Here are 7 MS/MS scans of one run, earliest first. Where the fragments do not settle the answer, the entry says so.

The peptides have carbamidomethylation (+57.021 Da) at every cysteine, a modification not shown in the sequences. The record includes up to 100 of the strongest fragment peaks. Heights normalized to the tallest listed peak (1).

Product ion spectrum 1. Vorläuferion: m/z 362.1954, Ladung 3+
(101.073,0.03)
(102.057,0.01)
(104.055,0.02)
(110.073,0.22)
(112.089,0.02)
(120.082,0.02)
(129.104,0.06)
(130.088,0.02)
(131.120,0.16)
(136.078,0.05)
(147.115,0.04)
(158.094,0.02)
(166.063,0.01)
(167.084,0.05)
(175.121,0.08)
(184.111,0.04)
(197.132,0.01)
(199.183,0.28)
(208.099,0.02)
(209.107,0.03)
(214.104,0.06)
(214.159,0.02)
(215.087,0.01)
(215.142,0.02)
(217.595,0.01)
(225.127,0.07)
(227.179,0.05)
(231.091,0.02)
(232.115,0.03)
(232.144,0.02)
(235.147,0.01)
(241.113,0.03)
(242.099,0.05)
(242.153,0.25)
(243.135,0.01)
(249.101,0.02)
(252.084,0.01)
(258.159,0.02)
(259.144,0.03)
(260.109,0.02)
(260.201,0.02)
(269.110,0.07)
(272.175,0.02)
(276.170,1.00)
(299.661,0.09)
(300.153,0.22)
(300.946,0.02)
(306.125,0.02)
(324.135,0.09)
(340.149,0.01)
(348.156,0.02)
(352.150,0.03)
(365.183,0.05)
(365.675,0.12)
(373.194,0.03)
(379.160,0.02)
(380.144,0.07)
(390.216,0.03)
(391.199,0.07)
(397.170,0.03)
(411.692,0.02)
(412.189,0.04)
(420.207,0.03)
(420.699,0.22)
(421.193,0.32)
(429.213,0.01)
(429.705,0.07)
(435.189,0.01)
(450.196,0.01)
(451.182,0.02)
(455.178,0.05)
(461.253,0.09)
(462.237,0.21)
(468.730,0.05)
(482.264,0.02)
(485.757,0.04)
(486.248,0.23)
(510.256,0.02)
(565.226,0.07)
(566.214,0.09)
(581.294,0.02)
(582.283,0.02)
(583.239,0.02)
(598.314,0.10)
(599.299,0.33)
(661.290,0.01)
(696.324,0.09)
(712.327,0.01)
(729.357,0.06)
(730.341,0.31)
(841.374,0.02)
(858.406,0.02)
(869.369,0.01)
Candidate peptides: {"ILQMHAN[+0.9840]TR": "secure, 99%"}
Error: +13.7 ppm
Matched intensity: 69%
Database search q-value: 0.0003
Fragment annotation: 175.121 [y1], 276.170 [y2], 391.199 [y3], 462.237 [y4], 599.299 [y5], 300.153 [y5^2+], 730.341 [y6], 365.675 [y6^2+], 858.406 [y7], 429.705 [y7^2+], 486.248 [y8^2+], 227.179 [b2], 158.094 [y1-NH3], 258.159 [y2-H2O], 259.144 [y2-NH3], 712.327 [y6-H2O], 841.374 [y7-NH3], 420.699 [y7-H2O^2+], 421.193 [y7-NH3^2+], 199.183 [a2], 209.107 [internal HA], 214.159 [internal LQ-CO], 232.115 [internal QM-CO], 242.153 [internal LQ], 260.109 [internal QM], 269.110 [internal MH], 324.135 [internal HAN[+0.9840]], 340.149 [internal MHA], 373.194 [internal LQM], 397.170 [internal QMH], 455.178 [internal MHAN[+0.9840]], 510.256 [internal LQMH], 101.073 [imm Q], 104.055 [imm M], 110.073 [imm H], 112.089 [imm R-NH3]

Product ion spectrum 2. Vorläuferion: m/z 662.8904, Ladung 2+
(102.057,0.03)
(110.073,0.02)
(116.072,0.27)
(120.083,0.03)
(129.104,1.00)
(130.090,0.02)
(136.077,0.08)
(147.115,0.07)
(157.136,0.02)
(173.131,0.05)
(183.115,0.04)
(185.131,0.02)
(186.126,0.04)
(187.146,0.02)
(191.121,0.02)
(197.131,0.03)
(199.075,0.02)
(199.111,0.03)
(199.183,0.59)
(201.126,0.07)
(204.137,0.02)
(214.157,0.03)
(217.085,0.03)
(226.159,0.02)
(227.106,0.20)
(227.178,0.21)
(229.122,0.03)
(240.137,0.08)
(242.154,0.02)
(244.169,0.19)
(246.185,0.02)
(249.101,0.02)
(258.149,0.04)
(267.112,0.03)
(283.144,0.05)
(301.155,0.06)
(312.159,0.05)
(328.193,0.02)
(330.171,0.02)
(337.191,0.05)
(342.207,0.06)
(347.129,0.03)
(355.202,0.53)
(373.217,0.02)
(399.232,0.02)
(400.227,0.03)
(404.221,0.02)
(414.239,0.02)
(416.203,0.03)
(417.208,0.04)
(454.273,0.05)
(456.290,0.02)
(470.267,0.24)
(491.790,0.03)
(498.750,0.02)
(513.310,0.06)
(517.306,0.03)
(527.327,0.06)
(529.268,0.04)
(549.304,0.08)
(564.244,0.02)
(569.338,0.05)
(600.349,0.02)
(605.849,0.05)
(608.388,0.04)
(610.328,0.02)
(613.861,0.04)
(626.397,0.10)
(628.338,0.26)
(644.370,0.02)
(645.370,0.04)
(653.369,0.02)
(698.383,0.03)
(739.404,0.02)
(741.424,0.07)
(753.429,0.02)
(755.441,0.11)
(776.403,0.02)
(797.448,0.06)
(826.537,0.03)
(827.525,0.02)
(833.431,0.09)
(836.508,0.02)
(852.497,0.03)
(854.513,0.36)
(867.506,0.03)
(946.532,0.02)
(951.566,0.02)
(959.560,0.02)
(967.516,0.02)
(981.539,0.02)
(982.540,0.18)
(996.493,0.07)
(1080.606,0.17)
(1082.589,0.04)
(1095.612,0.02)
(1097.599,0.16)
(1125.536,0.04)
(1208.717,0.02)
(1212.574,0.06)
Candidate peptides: {"LDAVALVGPNGIGK picked at isotope +1": "outside chance, 25%"}
Fragment annotation: 147.115 [y1], 204.137 [y2], 741.424 [y8], 854.513 [y9], 605.849 [y13^2+], 229.122 [b2], 399.232 [b4], 470.267 [b5], 836.508 [b9], 129.104 [y1-H2O], 130.090 [y1-NH3], 186.126 [y2-H2O], 201.126 [a2]

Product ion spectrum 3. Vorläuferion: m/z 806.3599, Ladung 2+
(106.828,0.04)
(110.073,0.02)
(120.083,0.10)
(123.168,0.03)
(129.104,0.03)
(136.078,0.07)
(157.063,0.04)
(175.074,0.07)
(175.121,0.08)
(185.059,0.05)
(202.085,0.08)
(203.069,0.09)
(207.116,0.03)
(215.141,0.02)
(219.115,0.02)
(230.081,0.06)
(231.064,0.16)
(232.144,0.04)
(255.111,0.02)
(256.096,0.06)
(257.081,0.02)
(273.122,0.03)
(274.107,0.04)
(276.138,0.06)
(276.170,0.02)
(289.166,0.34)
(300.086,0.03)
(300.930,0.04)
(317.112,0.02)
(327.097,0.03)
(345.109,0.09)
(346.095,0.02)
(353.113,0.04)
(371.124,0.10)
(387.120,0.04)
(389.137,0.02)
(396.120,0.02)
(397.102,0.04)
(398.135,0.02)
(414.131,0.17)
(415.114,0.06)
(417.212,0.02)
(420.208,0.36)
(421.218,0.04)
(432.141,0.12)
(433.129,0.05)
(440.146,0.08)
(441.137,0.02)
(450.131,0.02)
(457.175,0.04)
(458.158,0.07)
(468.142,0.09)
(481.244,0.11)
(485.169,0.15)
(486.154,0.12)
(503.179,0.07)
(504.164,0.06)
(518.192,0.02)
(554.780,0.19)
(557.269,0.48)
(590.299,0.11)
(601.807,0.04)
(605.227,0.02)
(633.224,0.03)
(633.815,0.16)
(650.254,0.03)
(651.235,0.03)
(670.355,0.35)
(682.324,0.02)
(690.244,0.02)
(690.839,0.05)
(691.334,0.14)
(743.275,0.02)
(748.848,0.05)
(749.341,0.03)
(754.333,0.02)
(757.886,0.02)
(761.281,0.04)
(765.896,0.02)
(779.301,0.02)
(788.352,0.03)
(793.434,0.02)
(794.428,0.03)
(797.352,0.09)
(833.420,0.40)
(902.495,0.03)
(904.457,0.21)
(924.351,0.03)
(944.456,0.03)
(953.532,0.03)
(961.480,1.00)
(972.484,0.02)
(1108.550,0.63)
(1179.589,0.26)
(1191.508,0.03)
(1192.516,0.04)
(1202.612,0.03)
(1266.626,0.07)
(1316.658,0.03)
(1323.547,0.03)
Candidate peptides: {"DDN[+0.9840]SAFGAYLHMGGR": "uncertain, 50%", "DDNSAFGAYLHMGGR picked at isotope +1": "uncertain, 50%"}
A deamidated peptide is hard to tell from a heavier isotope of the unmodified one.
Fragment annotation for the first candidate: 175.121 [y1], 232.144 [y2], 289.166 [y3], 420.208 [y4], 557.269 [y5], 670.355 [y6], 833.420 [y7], 417.212 [y7^2+], 904.457 [y8], 961.480 [y9], 481.244 [y9^2+], 1108.550 [y10], 554.780 [y10^2+], 1179.589 [y11], 590.299 [y11^2+], 1266.626 [y12], 633.815 [y12^2+], 691.334 [y13^2+], 748.848 [y14^2+], 231.064 [b2], 346.095 [b3], 433.129 [b4], 504.164 [b5], 651.235 [b6], 779.301 [b8], 1192.516 [b11], 1323.547 [b12], 944.456 [y9-NH3], 682.324 [y13-H2O^2+], 415.114 [b4-H2O], 486.154 [b5-H2O], 633.224 [b6-H2O], 690.244 [b7-H2O], 761.281 [b8-H2O], 924.351 [b9-H2O], 203.069 [a2], 797.352 [p-H2O^2+], 219.115 [internal AF], 256.096 [internal N[+0.9840]SA-H2O], 274.107 [internal N[+0.9840]SA], 276.138 [internal AFG], 389.137 [internal DN[+0.9840]SA], 110.073 [imm H], 120.083 [imm F], 136.078 [imm Y]

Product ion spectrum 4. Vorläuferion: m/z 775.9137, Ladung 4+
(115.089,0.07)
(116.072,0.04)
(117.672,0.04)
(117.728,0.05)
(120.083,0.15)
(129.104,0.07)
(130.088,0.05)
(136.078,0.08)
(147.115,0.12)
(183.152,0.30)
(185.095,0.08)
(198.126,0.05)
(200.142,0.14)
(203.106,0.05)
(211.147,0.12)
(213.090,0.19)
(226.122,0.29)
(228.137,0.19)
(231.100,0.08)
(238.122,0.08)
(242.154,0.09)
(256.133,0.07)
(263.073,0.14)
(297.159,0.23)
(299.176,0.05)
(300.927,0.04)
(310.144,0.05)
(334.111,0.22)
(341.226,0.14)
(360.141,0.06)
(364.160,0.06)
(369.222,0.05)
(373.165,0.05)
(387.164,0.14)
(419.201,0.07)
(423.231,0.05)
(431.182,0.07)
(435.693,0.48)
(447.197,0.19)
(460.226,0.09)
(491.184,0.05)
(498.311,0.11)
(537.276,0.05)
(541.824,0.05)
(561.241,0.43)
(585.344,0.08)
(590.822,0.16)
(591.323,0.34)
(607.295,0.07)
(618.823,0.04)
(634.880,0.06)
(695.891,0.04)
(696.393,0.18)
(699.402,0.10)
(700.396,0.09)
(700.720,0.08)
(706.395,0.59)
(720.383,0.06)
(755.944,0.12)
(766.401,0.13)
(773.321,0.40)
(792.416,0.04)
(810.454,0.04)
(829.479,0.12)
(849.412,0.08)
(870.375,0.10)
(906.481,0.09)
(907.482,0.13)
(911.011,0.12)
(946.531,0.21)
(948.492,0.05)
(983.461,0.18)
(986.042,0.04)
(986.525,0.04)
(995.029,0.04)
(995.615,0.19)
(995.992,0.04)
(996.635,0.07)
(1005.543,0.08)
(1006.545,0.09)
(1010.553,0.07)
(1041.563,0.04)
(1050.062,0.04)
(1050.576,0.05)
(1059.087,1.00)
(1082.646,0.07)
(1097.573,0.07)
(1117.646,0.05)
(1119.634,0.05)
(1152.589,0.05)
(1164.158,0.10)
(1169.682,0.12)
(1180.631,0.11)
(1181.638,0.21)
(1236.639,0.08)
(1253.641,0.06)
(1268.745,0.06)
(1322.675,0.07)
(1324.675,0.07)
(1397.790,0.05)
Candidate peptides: {"M[+15.9949]DAINPDPIPQAYFLEVSSPGAERPLKK picked at isotope +1": "secure, 99%"}
Matched intensity: 62%
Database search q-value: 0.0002
Fragment annotation: 147.115 [y1], 995.615 [y9], 498.311 [y9^2+], 1082.646 [y10], 541.824 [y10^2+], 1169.682 [y11], 585.344 [y11^2+], 1268.745 [y12], 634.880 [y12^2+], 1397.790 [y13], 699.402 [y13^2+], 755.944 [y14^2+], 829.479 [y15^2+], 911.011 [y16^2+], 946.531 [y17^2+], 1010.553 [y18^2+], 1059.087 [y19^2+], 706.395 [y19^3+], 1164.158 [y21^2+], 263.073 [b2], 334.111 [b3], 447.197 [b4], 561.241 [b5], 773.321 [b7], 870.375 [b8], 983.461 [b9], 129.104 [y1-H2O], 130.088 [y1-NH3], 1050.576 [y19-NH3^2+], 419.201 [a4], 183.152 [internal PI-CO], 185.095 [internal SP], 198.126 [internal PQ-CO], 200.142 [internal IN-CO], 211.147 [internal PI], 213.090 [internal PD], 226.122 [internal PQ], 228.137 [internal IN], 297.159 [internal PQA], 299.176 [internal AIN], 310.144 [internal PDP], 423.231 [internal PDPI], 460.226 [internal PQAY], 607.295 [internal PQAYF], 720.383 [internal PQAYFL], 120.083 [imm F], 136.078 [imm Y]

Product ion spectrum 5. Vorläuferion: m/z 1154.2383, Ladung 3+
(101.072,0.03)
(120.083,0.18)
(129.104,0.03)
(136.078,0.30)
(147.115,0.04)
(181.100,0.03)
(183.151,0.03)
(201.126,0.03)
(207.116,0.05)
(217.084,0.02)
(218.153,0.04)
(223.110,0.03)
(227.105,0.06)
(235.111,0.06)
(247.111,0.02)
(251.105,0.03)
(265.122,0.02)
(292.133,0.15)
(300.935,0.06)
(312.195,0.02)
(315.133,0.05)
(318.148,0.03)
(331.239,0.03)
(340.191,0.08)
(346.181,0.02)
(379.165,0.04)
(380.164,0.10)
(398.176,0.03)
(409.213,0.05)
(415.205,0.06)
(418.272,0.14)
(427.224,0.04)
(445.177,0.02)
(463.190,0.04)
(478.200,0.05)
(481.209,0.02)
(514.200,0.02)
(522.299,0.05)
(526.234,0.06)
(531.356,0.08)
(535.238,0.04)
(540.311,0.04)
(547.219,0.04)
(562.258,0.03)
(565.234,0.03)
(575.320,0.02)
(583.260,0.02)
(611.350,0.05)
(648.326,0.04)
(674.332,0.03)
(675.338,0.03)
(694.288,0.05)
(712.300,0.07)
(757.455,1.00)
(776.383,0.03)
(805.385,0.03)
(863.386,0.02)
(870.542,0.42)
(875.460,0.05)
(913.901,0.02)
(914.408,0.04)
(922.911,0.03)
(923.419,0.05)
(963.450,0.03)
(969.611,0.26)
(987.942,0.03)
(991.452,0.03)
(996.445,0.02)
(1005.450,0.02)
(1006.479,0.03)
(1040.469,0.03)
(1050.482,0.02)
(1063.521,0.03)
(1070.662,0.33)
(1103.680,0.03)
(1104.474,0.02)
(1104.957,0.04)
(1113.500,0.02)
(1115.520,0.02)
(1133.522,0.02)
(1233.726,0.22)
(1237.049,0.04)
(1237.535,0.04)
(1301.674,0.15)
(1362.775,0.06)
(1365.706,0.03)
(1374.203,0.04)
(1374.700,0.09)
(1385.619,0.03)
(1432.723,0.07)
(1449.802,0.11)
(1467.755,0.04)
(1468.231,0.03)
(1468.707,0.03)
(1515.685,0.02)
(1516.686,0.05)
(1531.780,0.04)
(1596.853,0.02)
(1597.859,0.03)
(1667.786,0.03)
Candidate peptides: {"FSYLGEPIYHYM[+15.9949]GTSTFSEYTVIPEISLAK picked at isotope +1": "secure, 98%"}
Matched intensity: 62%
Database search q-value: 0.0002
Fragment annotation: 147.115 [y1], 218.153 [y2], 331.239 [y3], 418.272 [y4], 531.356 [y5], 757.455 [y7], 870.542 [y8], 969.611 [y9], 1070.662 [y10], 1233.726 [y11], 1362.775 [y12], 1449.802 [y13], 1531.780 [y27^2+], 235.111 [b2], 398.176 [b3], 129.104 [y1-H2O], 201.126 [y2-NH3], 380.164 [b3-H2O], 923.419 [b16-H2O^2+], 1040.469 [b18-H2O^2+], 1237.049 [b21-H2O^2+], 207.116 [a2], 217.084 [internal SE], 223.110 [internal SY-CO], 227.105 [internal EP], 247.111 [internal YT-H2O], 251.105 [internal SY], 265.122 [internal YT], 340.191 [internal EPI], 427.224 [internal PEIS], 540.311 [internal PEISL], 611.350 [internal PEISLA], 120.083 [imm F], 136.078 [imm Y]

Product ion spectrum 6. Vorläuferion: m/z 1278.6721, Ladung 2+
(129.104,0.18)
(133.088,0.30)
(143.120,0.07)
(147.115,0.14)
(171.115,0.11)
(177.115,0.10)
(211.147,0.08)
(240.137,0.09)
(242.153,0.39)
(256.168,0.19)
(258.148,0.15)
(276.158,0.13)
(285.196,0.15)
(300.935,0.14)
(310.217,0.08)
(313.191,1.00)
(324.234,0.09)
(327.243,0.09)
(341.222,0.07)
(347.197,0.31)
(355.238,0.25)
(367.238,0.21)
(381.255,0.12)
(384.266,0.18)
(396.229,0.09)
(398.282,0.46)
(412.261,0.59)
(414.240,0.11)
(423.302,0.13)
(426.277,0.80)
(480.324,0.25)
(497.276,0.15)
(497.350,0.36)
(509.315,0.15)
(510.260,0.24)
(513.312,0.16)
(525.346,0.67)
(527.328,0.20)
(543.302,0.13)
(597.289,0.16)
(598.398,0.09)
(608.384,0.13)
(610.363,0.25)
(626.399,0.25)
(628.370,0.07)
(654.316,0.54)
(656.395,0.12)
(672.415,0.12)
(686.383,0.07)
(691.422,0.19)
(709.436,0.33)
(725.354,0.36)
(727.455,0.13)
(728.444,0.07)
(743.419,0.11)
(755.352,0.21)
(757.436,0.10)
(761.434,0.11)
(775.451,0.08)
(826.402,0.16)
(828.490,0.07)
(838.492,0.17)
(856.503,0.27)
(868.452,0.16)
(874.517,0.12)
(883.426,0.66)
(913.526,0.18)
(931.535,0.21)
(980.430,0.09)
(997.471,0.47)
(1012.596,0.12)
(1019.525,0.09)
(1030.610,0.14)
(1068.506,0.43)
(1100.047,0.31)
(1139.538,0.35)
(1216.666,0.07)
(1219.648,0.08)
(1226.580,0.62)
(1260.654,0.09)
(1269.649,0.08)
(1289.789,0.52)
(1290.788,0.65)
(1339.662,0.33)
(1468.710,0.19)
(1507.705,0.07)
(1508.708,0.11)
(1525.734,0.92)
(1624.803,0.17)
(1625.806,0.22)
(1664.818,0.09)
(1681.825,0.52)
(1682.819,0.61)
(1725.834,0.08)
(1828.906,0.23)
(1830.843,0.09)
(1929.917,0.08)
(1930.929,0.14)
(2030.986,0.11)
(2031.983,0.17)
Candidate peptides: {"GIAALVTTFGVGELSAANGTAGSYAEK picked at isotope +1": "secure, 99%"}
Matched intensity: 66%
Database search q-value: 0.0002
Fragment annotation: 147.115 [y1], 276.158 [y2], 347.197 [y3], 510.260 [y4], 597.289 [y5], 654.316 [y6], 725.354 [y7], 826.402 [y8], 883.426 [y9], 997.471 [y10], 1068.506 [y11], 1139.538 [y12], 1226.580 [y13], 1339.662 [y14], 1468.710 [y15], 1525.734 [y16], 1624.803 [y17], 1681.825 [y18], 1828.906 [y19], 2030.986 [y21], 171.115 [b2], 242.153 [b3], 313.191 [b4], 426.277 [b5], 525.346 [b6], 626.399 [b7], 874.517 [b9], 931.535 [b10], 1030.610 [b11], 1216.666 [b13], 129.104 [y1-H2O], 258.148 [y2-H2O], 1507.705 [y16-H2O], 1508.708 [y16-NH3], 608.384 [b7-H2O], 709.436 [b8-H2O], 856.503 [b9-H2O], 913.526 [b10-H2O], 1012.596 [b11-H2O], 143.120 [a2], 285.196 [a4], 398.282 [a5], 497.350 [a6], 598.398 [a7], 1269.649 [p-NH3^2+], 256.168 [internal IAA], 355.238 [internal AALV], 1625.806 [y17 isotope], 1682.819 [y18 isotope], 2031.983 [y21 isotope]

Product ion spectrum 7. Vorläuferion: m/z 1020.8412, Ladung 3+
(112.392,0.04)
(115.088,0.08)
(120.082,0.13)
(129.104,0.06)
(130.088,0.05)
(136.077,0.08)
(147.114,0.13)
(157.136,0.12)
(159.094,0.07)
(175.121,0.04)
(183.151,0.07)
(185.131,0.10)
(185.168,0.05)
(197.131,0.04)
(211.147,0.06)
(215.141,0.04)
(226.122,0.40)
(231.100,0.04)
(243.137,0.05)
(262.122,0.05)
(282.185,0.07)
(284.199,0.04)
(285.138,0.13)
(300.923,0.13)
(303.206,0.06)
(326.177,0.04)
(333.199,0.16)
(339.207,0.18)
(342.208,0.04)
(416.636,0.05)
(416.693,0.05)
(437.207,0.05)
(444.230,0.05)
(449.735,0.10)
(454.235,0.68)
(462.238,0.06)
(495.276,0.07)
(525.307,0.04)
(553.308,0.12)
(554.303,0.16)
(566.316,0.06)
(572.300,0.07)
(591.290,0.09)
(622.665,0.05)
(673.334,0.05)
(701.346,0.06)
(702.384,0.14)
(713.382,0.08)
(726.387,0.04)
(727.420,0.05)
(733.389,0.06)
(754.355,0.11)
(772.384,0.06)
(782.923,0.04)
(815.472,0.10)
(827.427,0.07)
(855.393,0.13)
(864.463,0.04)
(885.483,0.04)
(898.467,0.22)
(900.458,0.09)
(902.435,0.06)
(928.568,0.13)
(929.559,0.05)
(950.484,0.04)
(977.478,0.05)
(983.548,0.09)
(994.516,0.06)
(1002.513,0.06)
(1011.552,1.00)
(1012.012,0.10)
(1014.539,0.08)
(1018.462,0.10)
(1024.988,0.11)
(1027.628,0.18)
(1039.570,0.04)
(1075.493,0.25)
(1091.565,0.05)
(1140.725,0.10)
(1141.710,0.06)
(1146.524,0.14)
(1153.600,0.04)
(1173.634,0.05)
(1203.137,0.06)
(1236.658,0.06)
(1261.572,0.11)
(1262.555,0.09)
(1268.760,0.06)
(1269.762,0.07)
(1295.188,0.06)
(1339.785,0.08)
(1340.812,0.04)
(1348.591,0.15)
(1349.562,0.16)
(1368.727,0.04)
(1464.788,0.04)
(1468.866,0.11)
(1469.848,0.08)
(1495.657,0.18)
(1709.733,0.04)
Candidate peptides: {"HFPIAFNALPQIDVFSDAGYTYEEWK picked at isotope +2": "secure, 98%"}
Matched intensity: 52%
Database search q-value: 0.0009
Fragment annotation: 147.114 [y1], 333.199 [y2], 462.238 [y3], 591.290 [y4], 754.355 [y5], 855.393 [y6], 1018.462 [y7], 1075.493 [y8], 1146.524 [y9], 1261.572 [y10], 1348.591 [y11], 1495.657 [y12], 1709.733 [y14], 285.138 [b2], 495.276 [b4], 566.316 [b5], 713.382 [b6], 827.427 [b7], 898.467 [b8], 449.735 [b8^2+], 1011.552 [b9], 1236.658 [b11], 1464.788 [b13], 129.104 [y1-H2O], 130.088 [y1-NH3], 444.230 [y3-H2O], 994.516 [b9-NH3], 1091.565 [b10-NH3], 1012.012 [b19-H2O^2+], 282.185 [internal PIA], 339.207 [internal LPQ], 454.235 [internal PQID], 553.308 [internal PQIDV], 120.082 [imm F], 136.077 [imm Y], 159.094 [imm W]

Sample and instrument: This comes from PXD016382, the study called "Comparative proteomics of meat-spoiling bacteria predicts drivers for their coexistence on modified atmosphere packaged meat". The protease used was trypsin. Spectra were recorded on Q Exactive HF-X using HCD fragmentation.